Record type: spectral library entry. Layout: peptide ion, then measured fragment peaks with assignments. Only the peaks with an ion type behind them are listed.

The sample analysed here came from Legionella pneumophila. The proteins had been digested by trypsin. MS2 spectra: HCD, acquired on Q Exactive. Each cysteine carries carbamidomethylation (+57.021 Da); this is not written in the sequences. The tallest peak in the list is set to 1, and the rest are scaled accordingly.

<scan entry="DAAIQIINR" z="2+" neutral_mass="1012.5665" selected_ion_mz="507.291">
<peak_mz>101.071 157.134 158.093 159.077 175.119 185.129 187.071 214.155 230.114 242.150 258.109 272.135 289.162 313.186 343.198 355.234 371.193 385.219 402.246 498.304 499.251 515.330 626.362 643.389 756.473 827.511</peak_mz>
<I>0.04 0.16 0.02 0.32 0.12 0.05 0.78 0.02 0.02 0.11 0.87 0.05 0.12 0.03 0.06 0.02 0.08 0.04 0.29 0.02 0.03 0.47 0.14 1.00 0.35 0.18</I>
<annotation>"Q immonium" "internal AI-CO" "y1-NH3" "a2" "y1" "internal AI" "b2" "internal IQ-CO" "a3" "internal IQ" "b3" "y2-NH3" "y2" "internal AIQ" "a4" "internal IQI" "b4" "y3-NH3" "y3" "y4-NH3" "b5" "y4" "y5-NH3" "y5" "y6" "y7"</annotation>
</scan>
Confidence in the match: confident

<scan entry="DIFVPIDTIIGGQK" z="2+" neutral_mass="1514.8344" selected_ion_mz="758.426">
<peak_mz>101.071 120.081 129.102 130.087 147.113 183.149 197.129 201.124 211.144 215.139 219.149 229.118 247.144 326.171 330.166 332.193 358.177 376.187 389.214 427.219 447.260 475.255 502.299 521.301 540.303 570.835 615.383 653.388 716.432 831.458 944.541 1023.585 1024.573 1041.595 1140.664 1287.732</peak_mz>
<I>0.03 0.54 0.06 0.01 0.03 0.08 0.02 0.33 0.04 0.02 0.12 0.66 0.04 0.07 0.01 0.02 0.02 0.71 0.14 0.06 0.03 0.05 0.13 0.14 0.07 0.02 0.03 0.04 0.07 0.12 0.04 0.02 0.02 1.00 0.05 0.03</I>
<annotation>"Q immonium" "F immonium" "y1-H2O" "y1-NH3" "y1" "internal PI-CO" "internal VP" "a2" "internal PI" "internal TI" "internal FV-CO" "b2" "internal FV" "internal PID" "internal IDT" "y3" "b3-H2O" "b3" "y4" "internal PIDT" "a4" "b4" "y5" "y10++" "internal PIDTI" "y11++" "y6" "internal PIDTII" "y7" "y8" "y9" "y10-H2O" "y10-NH3" "y10" "y11" "y12"</annotation>
</scan>
Confidence in the match: confident

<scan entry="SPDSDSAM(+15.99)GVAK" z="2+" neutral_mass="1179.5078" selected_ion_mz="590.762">
<peak_mz>129.102 130.086 147.113 157.097 185.092 200.140 203.066 213.087 218.150 282.109 300.119 359.156 369.140 374.240 387.151 415.147 484.168 502.177 515.246 521.276 528.314 538.239 547.246 615.347 679.345 730.373 794.373 817.406 881.405 932.434 978.419 996.432</peak_mz>
<I>0.38 0.16 0.32 1.00 0.87 0.07 0.08 0.55 0.28 0.20 0.69 0.05 0.08 0.25 0.05 0.15 0.05 0.06 0.08 0.08 0.07 0.05 0.44 0.16 0.37 0.16 0.36 0.26 0.58 0.40 0.06 0.76</I>
<annotation>"y1-H2O" "y1-NH3" "y1" "a2" "b2" "y2-H2O" "internal DS" "internal PD" "y2" "b3-H2O" "b3" "a4" "b4-H2O" "y4" "b4" "internal PDSD" "b5-H2O" "b5" "y11-CH4SO++" "y5" "y6-CH4SO" "y11-H2O++" "y11++" "y7-CH4SO" "y7" "y8-CH4SO" "y8" "y9-CH4SO" "y9" "y10-CH4SO" "y10-H2O" "y10"</annotation>
</scan>
Confidence in the match: confident

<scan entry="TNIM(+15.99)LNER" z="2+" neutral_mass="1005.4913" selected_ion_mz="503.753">
<peak_mz>175.119 188.103 198.087 199.071 200.139 216.098 228.134 261.127 266.150 304.162 311.171 312.155 329.182 396.208 401.178 418.204 459.191 476.218 514.263 531.289 614.326 678.324 727.410 791.408 905.452</peak_mz>
<I>0.26 0.09 0.08 0.10 0.11 1.00 0.04 0.07 0.04 0.07 0.05 0.15 0.12 0.05 0.04 0.29 0.05 0.05 0.04 0.70 0.53 0.57 0.46 0.37 0.05</I>
<annotation>"y1" "a2" "b2-H2O" "b2-NH3" "internal NI-CO" "b2" "internal NI" "internal IM(+15.99)" "y4++" "y2" "b3-H2O" "b3-NH3" "b3" "y6++" "y3-NH3" "y3" "b4-NH3" "b4" "y4-NH3" "y4" "y5-CH4SO" "y5" "y6-CH4SO" "y6" "y7"</annotation>
</scan>
Confidence in the match: confident

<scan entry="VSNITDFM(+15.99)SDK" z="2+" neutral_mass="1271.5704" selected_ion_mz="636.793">
<peak_mz>120.081 129.102 147.113 159.113 187.108 283.140 301.151 349.172 579.278 643.276 758.303 795.353 859.351 908.438 972.436 1022.481 1086.479 1109.511 1173.510</peak_mz>
<I>0.10 0.21 0.15 0.18 0.26 0.18 0.39 0.14 0.10 0.24 0.25 0.42 1.00 0.09 0.20 0.10 0.16 0.09 0.13</I>
<annotation>"F immonium" "y1-H2O" "y1" "a2" "b2" "b3-H2O" "b3" "y3" "y5-CH4SO" "y5" "y6" "y7-CH4SO" "y7" "y8-CH4SO" "y8" "y9-CH4SO" "y9" "y10-CH4SO" "y10"</annotation>
</scan>
Confidence in the match: confident